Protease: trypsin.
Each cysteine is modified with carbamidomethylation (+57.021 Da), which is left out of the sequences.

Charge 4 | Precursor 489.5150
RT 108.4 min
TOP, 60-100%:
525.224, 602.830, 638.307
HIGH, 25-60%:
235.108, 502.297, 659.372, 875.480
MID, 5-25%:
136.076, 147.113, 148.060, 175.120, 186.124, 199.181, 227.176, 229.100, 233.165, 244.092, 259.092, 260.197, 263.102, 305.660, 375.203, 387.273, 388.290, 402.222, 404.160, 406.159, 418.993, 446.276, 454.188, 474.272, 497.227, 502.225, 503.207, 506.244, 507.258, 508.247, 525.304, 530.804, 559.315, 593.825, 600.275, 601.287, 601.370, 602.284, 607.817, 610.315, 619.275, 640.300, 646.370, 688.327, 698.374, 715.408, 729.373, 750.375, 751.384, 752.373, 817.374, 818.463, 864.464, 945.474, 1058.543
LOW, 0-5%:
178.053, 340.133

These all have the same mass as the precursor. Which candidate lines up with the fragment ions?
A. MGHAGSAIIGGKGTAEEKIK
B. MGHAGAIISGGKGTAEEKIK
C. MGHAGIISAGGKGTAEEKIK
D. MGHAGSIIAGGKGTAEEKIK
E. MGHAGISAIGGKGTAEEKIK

B, that is, MGHAGAIISGGKGTAEEKIK. Number of matched b and y ions: 10 for A, 14 for B, 10 for C, 10 for D and 10 for E.

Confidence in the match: confident, 99%
Labelled peaks: 602.830: y12++ | 638.307: b7 | 525.224: b6 | 875.480: y8 | 659.372: y13++ | 502.297: y9++ | 559.315: y11++ | 260.197: y2 | 186.124: internal GK | 147.113: y1 | 610.315: a7 | 259.092: internal EE | 593.825: y12-H2O++ | 497.227: a6 | 227.176: internal II | 199.181: internal II-CO | 454.188: b5 | 818.463: y7 | 388.290: y3 | 530.804: y10++ | 402.222: y12+++